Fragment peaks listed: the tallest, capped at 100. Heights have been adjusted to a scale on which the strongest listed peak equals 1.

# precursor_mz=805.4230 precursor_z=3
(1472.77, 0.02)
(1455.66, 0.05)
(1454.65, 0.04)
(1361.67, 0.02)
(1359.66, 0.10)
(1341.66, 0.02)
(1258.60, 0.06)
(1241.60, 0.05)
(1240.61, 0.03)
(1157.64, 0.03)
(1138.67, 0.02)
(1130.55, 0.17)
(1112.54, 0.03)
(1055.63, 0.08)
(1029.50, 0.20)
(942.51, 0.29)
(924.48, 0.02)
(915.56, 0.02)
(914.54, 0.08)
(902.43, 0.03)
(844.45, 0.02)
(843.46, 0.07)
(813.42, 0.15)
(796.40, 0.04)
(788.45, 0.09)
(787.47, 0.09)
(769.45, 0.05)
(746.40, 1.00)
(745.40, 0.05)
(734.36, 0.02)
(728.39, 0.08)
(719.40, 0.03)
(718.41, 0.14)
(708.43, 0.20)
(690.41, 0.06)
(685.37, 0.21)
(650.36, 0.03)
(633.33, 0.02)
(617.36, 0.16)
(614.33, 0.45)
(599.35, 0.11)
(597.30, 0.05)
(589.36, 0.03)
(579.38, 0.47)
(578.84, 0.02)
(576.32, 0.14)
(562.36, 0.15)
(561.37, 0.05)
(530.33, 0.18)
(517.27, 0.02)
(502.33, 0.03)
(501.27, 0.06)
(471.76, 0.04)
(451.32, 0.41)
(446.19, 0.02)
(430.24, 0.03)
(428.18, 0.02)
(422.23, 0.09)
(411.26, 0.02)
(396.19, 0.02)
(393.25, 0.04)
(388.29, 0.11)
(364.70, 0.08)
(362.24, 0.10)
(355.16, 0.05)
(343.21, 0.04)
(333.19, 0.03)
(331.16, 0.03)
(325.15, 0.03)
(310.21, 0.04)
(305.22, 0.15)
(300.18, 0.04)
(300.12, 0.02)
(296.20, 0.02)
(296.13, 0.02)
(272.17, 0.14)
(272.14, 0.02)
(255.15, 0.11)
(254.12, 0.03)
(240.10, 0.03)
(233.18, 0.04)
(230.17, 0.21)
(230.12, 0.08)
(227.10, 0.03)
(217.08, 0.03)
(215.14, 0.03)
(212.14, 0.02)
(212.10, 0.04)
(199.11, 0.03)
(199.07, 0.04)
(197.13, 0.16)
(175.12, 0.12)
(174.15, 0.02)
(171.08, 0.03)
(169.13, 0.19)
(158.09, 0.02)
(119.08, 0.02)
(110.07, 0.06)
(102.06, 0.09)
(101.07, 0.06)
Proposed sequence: (+304.21)-GPASEPVLTQTSEQAPSSAPR
Confidence: secure, 99%
Elemental formula: C96[13C]7H169N27[15N]2O37
Monoisotopic mass: 2413.2410 Da
Precursor mass error: +2.6 ppm
Cleavages seen: 17 of 20
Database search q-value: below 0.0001
Protein match: Receptor-type tyrosine-protein phosphatase delta (Ptprd, Q64487)
Species: Mus musculus
Precursor neutral mass: 2413.247 Da
Residues whose order the peaks leave open: P2-A3, S12-E13, P16-S17
Identified fragments: 101.07 (Imm-Q), 102.06 (Imm-E), 158.09 (y1-NH3), 169.13 (internal PV-CO), 175.12 (y1), 197.13 (internal PV), 199.07 (internal SE-H2O), 199.11 (internal EP-CO), 212.10 (internal TQ-H2O), 215.14 (internal LT), 217.08 (internal SE), 227.10 (internal EP), 230.12 (internal TQ), 255.15 (y2-NH3), 272.17 (y2), 305.22 (cleaved tag), 310.21 (internal PVL), 331.16 (internal TQT), 343.21 (y3), 362.24 (b1), 411.26 (internal PVLT), 430.24 (y4), 446.19 (internal QTSE), 502.33 (a3), 530.33 (b3), 589.36 (a4), 597.30 (y6-NH3), 599.35 (b4-H2O), 614.33 (y6), 617.36 (b4), 685.37 (y7), 718.41 (a5), 728.39 (b5-H2O), 746.40 (b5), 796.40 (y8-NH3), 813.42 (y8), 843.46 (b6), 914.54 (a7), 942.51 (b7), 1029.50 (y10), 1112.54 (y11-H2O), 1130.55 (y11), 1240.61 (y12-H2O), 1258.60 (y12), 1341.66 (y13-H2O), 1359.66 (y13)

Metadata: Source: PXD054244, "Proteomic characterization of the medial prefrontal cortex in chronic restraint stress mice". Species: Mus musculus. enzyme=trypsin. The spectra were recorded on Orbitrap Fusion Lumos.